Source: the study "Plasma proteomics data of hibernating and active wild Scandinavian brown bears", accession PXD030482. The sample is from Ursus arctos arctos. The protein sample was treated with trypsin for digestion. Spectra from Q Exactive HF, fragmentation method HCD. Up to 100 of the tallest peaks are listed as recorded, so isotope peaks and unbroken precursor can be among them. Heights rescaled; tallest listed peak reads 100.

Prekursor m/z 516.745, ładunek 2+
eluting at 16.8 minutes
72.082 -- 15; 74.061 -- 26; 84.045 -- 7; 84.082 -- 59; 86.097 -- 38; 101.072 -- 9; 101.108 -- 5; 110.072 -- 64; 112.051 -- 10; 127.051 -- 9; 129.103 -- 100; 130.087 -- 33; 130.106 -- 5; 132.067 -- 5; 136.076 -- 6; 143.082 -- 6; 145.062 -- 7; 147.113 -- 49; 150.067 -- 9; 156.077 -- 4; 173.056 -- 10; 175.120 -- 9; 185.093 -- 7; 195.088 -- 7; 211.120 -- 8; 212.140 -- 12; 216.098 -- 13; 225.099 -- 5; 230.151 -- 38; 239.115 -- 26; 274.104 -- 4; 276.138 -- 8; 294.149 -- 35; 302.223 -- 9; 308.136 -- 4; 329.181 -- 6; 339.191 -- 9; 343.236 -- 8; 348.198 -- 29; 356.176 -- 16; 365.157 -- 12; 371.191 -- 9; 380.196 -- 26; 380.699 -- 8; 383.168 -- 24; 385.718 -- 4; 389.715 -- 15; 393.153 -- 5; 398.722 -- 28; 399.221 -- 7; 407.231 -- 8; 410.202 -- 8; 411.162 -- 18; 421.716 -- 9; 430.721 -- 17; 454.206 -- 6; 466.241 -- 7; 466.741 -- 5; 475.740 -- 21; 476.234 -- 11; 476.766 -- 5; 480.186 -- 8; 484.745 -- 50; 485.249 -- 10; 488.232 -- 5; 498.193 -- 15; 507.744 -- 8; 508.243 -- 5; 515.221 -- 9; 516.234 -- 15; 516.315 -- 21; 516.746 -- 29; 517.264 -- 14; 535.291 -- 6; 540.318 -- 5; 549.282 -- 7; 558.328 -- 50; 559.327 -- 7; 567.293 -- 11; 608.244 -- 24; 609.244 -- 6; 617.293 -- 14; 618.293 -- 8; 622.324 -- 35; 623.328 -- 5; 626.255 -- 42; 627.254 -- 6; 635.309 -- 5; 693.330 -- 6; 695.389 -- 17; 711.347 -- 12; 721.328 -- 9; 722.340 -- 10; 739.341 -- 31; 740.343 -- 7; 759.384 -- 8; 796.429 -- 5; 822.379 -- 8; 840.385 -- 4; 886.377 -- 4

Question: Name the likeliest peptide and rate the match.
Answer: GDTHSQIM(+15.99)K
Confidence: confident, 99%
Runners-up: none found

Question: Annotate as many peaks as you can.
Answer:
74.061 imm T
84.045 imm Q-NH3
84.082 imm K-NH3
86.097 imm L/I
101.072 imm Q
101.108 imm K
110.072 imm H
129.103 y1-H2O
130.087 y1-NH3
130.106 y1-H2O isotope
145.062 a2
147.113 y1
173.056 b2
230.151 y2-CH4SO
274.104 b3
276.138 y2-H2O
294.149 y2
329.181 SQI internal
343.236 y3-CH4SO
348.198 y6-CH4SO²⁺
371.191 y6-H2O²⁺
380.196 y6²⁺
380.699 y6²⁺ isotope
383.168 a4
393.153 b4-H2O
398.722 y7-CH4SO²⁺
399.221 y7-CH4SO²⁺ isotope
407.231 y3
411.162 b4
421.716 y7-H2O²⁺
430.721 y7²⁺
454.206 THSQ internal
466.241 HSQI internal
480.186 b5-H2O
484.745 precursor-CH4SO²⁺
485.249 precursor-CH4SO²⁺ isotope
488.232 y8²⁺
498.193 b5
507.744 precursor-H2O²⁺
508.243 precursor-H2O²⁺ isotope
516.746 precursor²⁺
535.291 y4
558.328 y5-CH4SO
559.327 y5-CH4SO isotope
608.244 b6-H2O
609.244 b6-H2O isotope
622.324 y5
623.328 y5 isotope
626.255 b6
627.254 b6 isotope
695.389 y6-CH4SO
711.347 a7
721.328 b7-H2O
739.341 b7
740.343 b7 isotope
759.384 y6
796.429 y7-CH4SO
822.379 b8-CH4SO
886.377 b8

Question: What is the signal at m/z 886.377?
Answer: m/z 886.377 represents b8, namely the first 8 residues (GDTHSQIM), charge 1+.

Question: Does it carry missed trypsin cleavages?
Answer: No.

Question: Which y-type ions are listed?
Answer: y1, y2, y3, y4, y5, y6, y7 and y8.